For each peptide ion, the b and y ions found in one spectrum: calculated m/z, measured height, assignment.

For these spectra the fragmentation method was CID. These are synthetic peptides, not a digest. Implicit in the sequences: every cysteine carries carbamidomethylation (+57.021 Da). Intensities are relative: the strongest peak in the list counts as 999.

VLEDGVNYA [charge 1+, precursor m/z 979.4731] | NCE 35
342.202 = 10 <b3>
367.161 = 28 <y3>
457.229 = 43 <b4>
466.230 = 28 <y4>
514.251 = 53 <b5>
523.251 = 33 <y5>
613.319 = 326 <b6>
638.278 = 137 <y6>
727.362 = 232 <b7>
767.321 = 196 <y7>
880.405 = 6 <y8>
890.425 = 999 <b8>

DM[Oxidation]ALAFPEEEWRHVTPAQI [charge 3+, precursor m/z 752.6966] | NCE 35
260.160 = 6 <y2>
263.070 = 80 <b2>
331.198 = 3 <y3>
334.107 = 123 <b3>
383.216 = 3 <y7++>
428.250 = 51 <y4>
447.191 = 68 <b4>
461.267 = 2 <y8++>
518.228 = 63 <b5>
529.298 = 35 <y5>
554.307 = 8 <y9++>
618.828 = 7 <y10++>
628.366 = 6 <y6>
665.296 = 45 <b6>
683.349 = 16 <y11++>
746.332 = 1 <b12++>
762.349 = 3 <b7>
765.425 = 6 <y7>
796.397 = 225 <y13++>
814.862 = 8 <b13++>
864.396 = 41 <b14++>
869.931 = 524 <y14++>
905.450 = 999 <y15++>
914.920 = 112 <b15++>
921.526 = 9 <y8>
961.992 = 214 <y16++>
963.446 = 20 <b16++>
997.510 = 777 <y17++>
998.965 = 167 <b17++>
1020.434 = 4 <b9>
1062.994 = 205 <b18++>
1107.606 = 5 <y9>
1149.477 = 2 <b10>
1236.648 = 2 <y10>
1335.556 = 1 <b11>
1365.691 = 2 <y11>
1491.657 = 1 <b12>
1494.734 = 1 <y12>
1591.786 = 2 <y13>
1727.785 = 1 <b14>
1828.832 = 1 <b15>

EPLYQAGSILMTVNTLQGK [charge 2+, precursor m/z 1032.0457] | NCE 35
332.193 = 47 <y3>
340.187 = 12 <b3>
445.277 = 88 <y4>
496.266 = 3 <y9++>
503.250 = 31 <b4>
546.325 = 80 <y5>
609.350 = 3 <y11++>
631.309 = 64 <b5>
660.367 = 452 <y6>
681.376 = 7 <y13++>
702.346 = 94 <b6>
759.367 = 287 <b7>
759.436 = 287 <y7>
780.924 = 37 <y15++>
846.399 = 63 <b8>
860.484 = 722 <y8>
862.456 = 182 <y16++>
959.483 = 143 <b9>
967.524 = 68 <y18++>
991.524 = 743 <y9>
1072.567 = 120 <b10>
1104.608 = 999 <y10>
1203.608 = 116 <b11>
1217.692 = 284 <y11>
1304.656 = 205 <b12>
1304.724 = 205 <y12>
1361.746 = 544 <y13>
1403.724 = 50 <b13>
1432.783 = 478 <y14>
1517.767 = 26 <b14>
1560.841 = 133 <y15>
1618.815 = 12 <b15>
1723.905 = 27 <y16>
1731.899 = 25 <b16>
1836.989 = 10 <y17>
1859.957 = 27 <b17>
1916.979 = 4 <b18>

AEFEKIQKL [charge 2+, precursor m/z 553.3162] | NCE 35
201.087 = 232 <b2>
260.197 = 177 <y2>
303.150 = 24 <b5++>
315.221 = 9 <y5++>
348.155 = 67 <b3>
359.692 = 2 <b6++>
379.742 = 10 <y6++>
388.255 = 227 <y3>
423.721 = 7 <b7++>
453.276 = 999 <y7++>
477.198 = 111 <b4>
487.769 = 130 <b8++>
501.340 = 123 <y4>
517.798 = 146 <y8++>
605.293 = 63 <b5>
629.434 = 227 <y5>
718.377 = 153 <b6>
758.477 = 189 <y6>
846.436 = 386 <b7>
905.545 = 338 <y7>
974.531 = 35 <b8>
1034.588 = 4 <y8>

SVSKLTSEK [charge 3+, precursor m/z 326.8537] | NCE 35
147.113 = 71 <y1>
182.097 = 5 <y3++>
187.108 = 123 <b2>
232.621 = 7 <y4++>
258.163 = 112 <b5++>
276.155 = 152 <y2>
289.163 = 22 <y5++>
352.203 = 43 <b7++>
353.211 = 19 <y6++>
363.187 = 27 <y3>
396.727 = 999 <y7++>
402.235 = 117 <b4>
416.724 = 116 <b8++>
446.261 = 448 <y8++>
464.235 = 16 <y4>
515.319 = 1 <b5>
577.319 = 20 <y5>
616.366 = 21 <b6>
703.398 = 1 <b7>
705.414 = 1 <y6>

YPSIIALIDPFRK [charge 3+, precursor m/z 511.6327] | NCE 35
147.113 = 12 <y1>
152.111 = 1 <y2++>
225.645 = 3 <y3++>
261.123 = 186 <b2>
274.171 = 310 <y4++>
303.214 = 12 <y2>
331.685 = 54 <y5++>
348.155 = 19 <b3>
388.227 = 36 <y6++>
444.769 = 34 <y7++>
450.282 = 48 <y3>
461.239 = 20 <b4>
480.287 = 83 <y8++>
536.829 = 179 <y9++>
547.335 = 257 <y4>
574.324 = 19 <b5>
593.371 = 98 <y10++>
636.887 = 999 <y11++>
645.361 = 60 <b6>
662.362 = 128 <y5>
685.414 = 884 <y12++>
693.893 = 12 <b12++>
758.445 = 104 <b7>
775.446 = 40 <y6>
871.529 = 17 <b8>
888.530 = 8 <y7>
959.567 = 5 <y8>
986.556 = 68 <b9>
1072.651 = 1 <y9>
1083.609 = 1 <b10>

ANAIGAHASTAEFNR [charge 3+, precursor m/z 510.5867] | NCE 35
145.085 = 1 <y2++>
175.119 = 10 <y1>
186.087 = 85 <b2>
218.619 = 1 <y3++>
257.124 = 106 <b3>
283.140 = 5 <y4++>
289.162 = 13 <y2>
318.659 = 20 <y5++>
353.685 = 58 <b8++>
369.182 = 26 <y6++>
370.208 = 57 <b4>
397.201 = 21 <b9++>
412.698 = 11 <y7++>
427.230 = 11 <b5>
436.230 = 91 <y3>
448.217 = 31 <y8++>
483.244 = 47 <b11++>
498.267 = 3 <b6>
516.747 = 19 <y9++>
547.765 = 84 <b12++>
565.273 = 97 <y4>
580.776 = 999 <y11++>
621.299 = 11 <b13++>
635.326 = 10 <b7>
636.310 = 60 <y5>
637.318 = 371 <y12++>
672.836 = 483 <y13++>
678.321 = 7 <b14++>
706.363 = 4 <b8>
729.858 = 47 <y14++>
737.358 = 57 <y6>
793.395 = 13 <b9>
824.390 = 15 <y7>
894.443 = 11 <b10>
895.427 = 12 <y8>
965.480 = 4 <b11>
1032.486 = 1 <y9>
1094.522 = 1 <b12>
1160.544 = 1 <y11>

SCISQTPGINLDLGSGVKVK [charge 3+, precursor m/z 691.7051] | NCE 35
237.176 = 1 <y4++>
246.181 = 4 <y2>
248.070 = 123 <b2>
265.687 = 1 <y5++>
309.203 = 2 <y6++>
337.713 = 3 <y7++>
361.154 = 108 <b3>
374.276 = 3 <y3>
394.255 = 4 <y8++>
448.186 = 48 <b4>
451.769 = 2 <y9++>
473.345 = 4 <y4>
508.311 = 10 <y10++>
530.366 = 7 <y5>
565.332 = 12 <y11++>
576.245 = 29 <b5>
617.398 = 10 <y6>
621.874 = 3 <y12++>
650.385 = 16 <y13++>
674.420 = 59 <y7>
677.292 = 69 <b6>
698.912 = 71 <y14++>
749.435 = 316 <y15++>
774.345 = 3 <b7>
787.504 = 24 <y8>
813.465 = 192 <y16++>
831.367 = 12 <b8>
856.981 = 999 <y17++>
902.531 = 15 <y9>
913.523 = 808 <y18++>
914.467 = 317 <b18++>
944.451 = 15 <b9>
964.001 = 8 <b19++>
993.538 = 3 <y19++>
1015.615 = 2 <y10>
1058.494 = 1 <b10>
1129.658 = 8 <y11>
1171.578 = 1 <b11>
1286.604 = 7 <b12>
1299.763 = 2 <y13>
1396.816 = 2 <y14>
1399.689 = 1 <b13>
1456.710 = 1 <b14>

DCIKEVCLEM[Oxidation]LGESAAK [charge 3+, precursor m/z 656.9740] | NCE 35
218.150 = 37 <y2>
253.134 = 2 <y5++>
259.126 = 17 <b4++>
276.065 = 78 <b2>
289.187 = 57 <y3>
323.647 = 6 <b5++>
338.187 = 7 <y7++>
373.181 = 19 <b6++>
376.219 = 131 <y4>
389.149 = 76 <b3>
411.705 = 107 <y8++>
453.196 = 69 <b7++>
476.226 = 87 <y9++>
505.262 = 112 <y5>
509.738 = 161 <b8++>
517.244 = 48 <b4>
532.768 = 142 <y10++>
562.283 = 999 <y6>
574.260 = 267 <b9++>
612.784 = 228 <y11++>
646.286 = 91 <b5>
647.777 = 813 <b10++>
662.318 = 9 <y12++>
675.367 = 385 <y7>
704.319 = 771 <b11++>
732.830 = 150 <b12++>
745.355 = 272 <b6>
790.887 = 191 <y14++>
797.352 = 219 <b13++>
822.403 = 476 <y8>
840.867 = 144 <b14++>
847.429 = 364 <y15++>
876.386 = 158 <b15++>
905.386 = 210 <b7>
911.905 = 407 <b16++>
927.444 = 13 <y16++>
951.445 = 225 <y9>
1018.470 = 130 <b8>
1064.529 = 67 <y10>
1147.512 = 88 <b9>
1224.560 = 7 <y11>
1294.548 = 24 <b10>
1407.632 = 3 <b11>

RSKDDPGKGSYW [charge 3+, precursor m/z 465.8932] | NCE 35
205.097 = 88 <y1>
244.135 = 66 <b4++>
244.140 = 66 <b2>
301.648 = 999 <b5++>
349.169 = 1 <y6++>
350.175 = 23 <b6++>
368.160 = 19 <y2>
372.235 = 30 <b3>
378.685 = 5 <b7++>
397.695 = 481 <y7++>
442.733 = 26 <b8++>
455.193 = 13 <y3>
455.209 = 13 <y8++>
471.244 = 5 <b9++>
487.262 = 45 <b4>
512.214 = 3 <y4>
514.760 = 38 <b10++>
576.770 = 3 <y10++>
596.291 = 322 <b11++>
602.289 = 278 <b5>
620.286 = 1 <y11++>
640.309 = 3 <y5>
697.330 = 20 <y6>
699.342 = 3 <b6>
756.363 = 4 <b7>
794.383 = 374 <y7>
884.458 = 1 <b8>
909.410 = 6 <y8>
941.480 = 1 <b9>
1024.437 = 1 <y9>

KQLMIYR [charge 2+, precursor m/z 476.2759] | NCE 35
175.119 = 29 <y1>
251.146 = 1 <b4++>
257.161 = 41 <b2>
291.657 = 5 <y4++>
307.688 = 1 <b5++>
338.182 = 103 <y2>
348.199 = 4 <y5++>
370.245 = 42 <b3>
389.220 = 2 <b6++>
412.228 = 29 <y6++>
451.266 = 96 <y3>
501.285 = 19 <b4>
582.307 = 247 <y4>
614.369 = 30 <b5>
695.391 = 732 <y5>
777.433 = 29 <b6>
823.449 = 999 <y6>

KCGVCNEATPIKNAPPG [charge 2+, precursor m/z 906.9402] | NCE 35
270.145 = 233 <y3>
289.133 = 6 <b2>
341.182 = 44 <y4>
346.154 = 4 <b3>
397.232 = 12 <y8++>
445.223 = 29 <b4>
455.225 = 31 <y5>
460.192 = 7 <b8++>
483.274 = 16 <y10++>
559.242 = 9 <b10++>
583.320 = 118 <y6>
605.253 = 39 <b5>
696.404 = 42 <y7>
719.296 = 55 <b6>
734.367 = 32 <y14++>
736.853 = 118 <b13++>
772.371 = 277 <b14++>
793.457 = 305 <y8>
820.898 = 329 <b15++>
842.893 = 235 <y16++>
848.339 = 108 <b7>
869.424 = 182 <b16++>
894.504 = 60 <y9>
919.376 = 56 <b8>
965.541 = 68 <y10>
1020.424 = 420 <b9>
1094.584 = 30 <y11>
1117.476 = 23 <b10>
1208.627 = 31 <y12>
1230.561 = 178 <b11>
1358.656 = 100 <b12>
1368.658 = 40 <y13>
1467.726 = 4 <y14>
1472.698 = 52 <b13>
1524.748 = 38 <y15>
1543.736 = 999 <b14>
1640.788 = 1 <b15>
1684.778 = 11 <y16>